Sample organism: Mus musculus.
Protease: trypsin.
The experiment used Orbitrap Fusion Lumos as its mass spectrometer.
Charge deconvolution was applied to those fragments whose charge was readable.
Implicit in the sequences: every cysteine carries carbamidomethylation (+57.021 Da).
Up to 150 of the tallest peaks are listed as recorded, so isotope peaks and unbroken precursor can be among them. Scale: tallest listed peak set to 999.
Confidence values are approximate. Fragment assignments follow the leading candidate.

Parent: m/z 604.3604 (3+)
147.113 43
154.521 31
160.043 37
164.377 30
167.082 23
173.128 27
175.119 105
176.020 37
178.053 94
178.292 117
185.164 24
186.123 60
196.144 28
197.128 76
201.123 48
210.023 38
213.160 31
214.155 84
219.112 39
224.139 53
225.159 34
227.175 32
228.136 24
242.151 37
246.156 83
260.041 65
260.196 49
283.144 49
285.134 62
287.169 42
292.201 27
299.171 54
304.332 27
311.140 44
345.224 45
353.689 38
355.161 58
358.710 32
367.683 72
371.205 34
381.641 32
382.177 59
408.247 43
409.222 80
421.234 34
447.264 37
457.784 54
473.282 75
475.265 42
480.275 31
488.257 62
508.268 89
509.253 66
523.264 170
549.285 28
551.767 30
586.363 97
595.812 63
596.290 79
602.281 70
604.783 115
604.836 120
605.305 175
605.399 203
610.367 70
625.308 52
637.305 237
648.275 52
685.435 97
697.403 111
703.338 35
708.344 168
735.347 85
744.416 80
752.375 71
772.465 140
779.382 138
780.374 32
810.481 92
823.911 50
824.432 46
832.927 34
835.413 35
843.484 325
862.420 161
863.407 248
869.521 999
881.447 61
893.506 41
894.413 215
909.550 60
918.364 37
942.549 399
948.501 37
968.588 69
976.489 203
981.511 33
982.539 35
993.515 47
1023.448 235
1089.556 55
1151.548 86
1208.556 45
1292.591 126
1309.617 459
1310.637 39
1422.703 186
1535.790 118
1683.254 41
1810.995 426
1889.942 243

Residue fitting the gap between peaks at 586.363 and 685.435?
gap=99.072; residue=valine (V); residue mass=99.068

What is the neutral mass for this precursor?
Evaluating 3 × (m/z − 1.00728) gives 1810.059 Da.

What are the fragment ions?
869.521 is y8, 942.549 is b8, 843.484 is b7, 772.465 is y7, 175.119 is y1, 586.363 is y5, 685.435 is y6, 744.416 is b6, 473.282 is y4, 968.588 is y9, 299.171 is int. LQG, 345.224 is y3, 225.159 is b2-NH3

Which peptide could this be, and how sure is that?
LKDHHLVVPSVLQGLR 0.99

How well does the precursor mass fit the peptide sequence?
The m/z should be 604.3599 in theory, so the error is +0.9 ppm.

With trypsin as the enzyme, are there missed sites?
The count is 1, after K2.

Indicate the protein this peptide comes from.
MMS19 nucleotide excision repair protein homolog (Mms19, Q9D071), residues 100 to 115.

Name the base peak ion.
The identity of the m/z 869.521 peak is y8: the last 8 residues (PSVLQGLR), charge 1+.